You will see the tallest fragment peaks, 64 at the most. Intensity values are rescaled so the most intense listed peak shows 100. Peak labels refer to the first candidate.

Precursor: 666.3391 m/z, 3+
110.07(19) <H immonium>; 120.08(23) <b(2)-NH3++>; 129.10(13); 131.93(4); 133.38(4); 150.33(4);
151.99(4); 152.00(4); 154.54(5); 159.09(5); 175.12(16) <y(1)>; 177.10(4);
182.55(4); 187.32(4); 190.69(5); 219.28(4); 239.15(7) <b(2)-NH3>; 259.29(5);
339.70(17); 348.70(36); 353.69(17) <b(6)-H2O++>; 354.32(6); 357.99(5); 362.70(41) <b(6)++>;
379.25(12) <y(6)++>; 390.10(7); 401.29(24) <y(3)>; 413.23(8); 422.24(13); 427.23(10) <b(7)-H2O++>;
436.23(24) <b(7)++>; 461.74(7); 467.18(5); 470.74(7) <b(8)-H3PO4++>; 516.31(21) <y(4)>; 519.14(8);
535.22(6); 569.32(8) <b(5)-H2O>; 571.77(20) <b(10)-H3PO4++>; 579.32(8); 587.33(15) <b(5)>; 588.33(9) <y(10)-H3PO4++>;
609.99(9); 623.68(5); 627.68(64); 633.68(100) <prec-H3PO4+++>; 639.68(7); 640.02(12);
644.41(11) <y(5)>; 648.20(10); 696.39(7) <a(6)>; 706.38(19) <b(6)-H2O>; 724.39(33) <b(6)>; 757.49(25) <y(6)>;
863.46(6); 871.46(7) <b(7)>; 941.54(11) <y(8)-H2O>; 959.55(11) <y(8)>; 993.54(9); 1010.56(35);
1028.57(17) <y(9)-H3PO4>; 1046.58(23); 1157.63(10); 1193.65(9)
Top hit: VRFPSHFS(ph)SDLKDLLR (fairly confident); else VRFPSHFSS(ph)DLKDLLR (doubtful)
The doubt is over which residue is modified.
Error: +1.2 ppm
Matched intensity: 57%
Bond coverage: 9 of 15
Measured neutral mass: 1995.995 Da

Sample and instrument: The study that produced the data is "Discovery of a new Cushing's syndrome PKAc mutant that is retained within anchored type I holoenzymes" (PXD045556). Species in the dataset: Escherichia coli and Homo sapiens. Sample conditions: material: purified recombinant PKA catalytic subunit; genotype: wild type PKAc; method: nano-LC C18, Orbitrap Fusion, HCD DDA.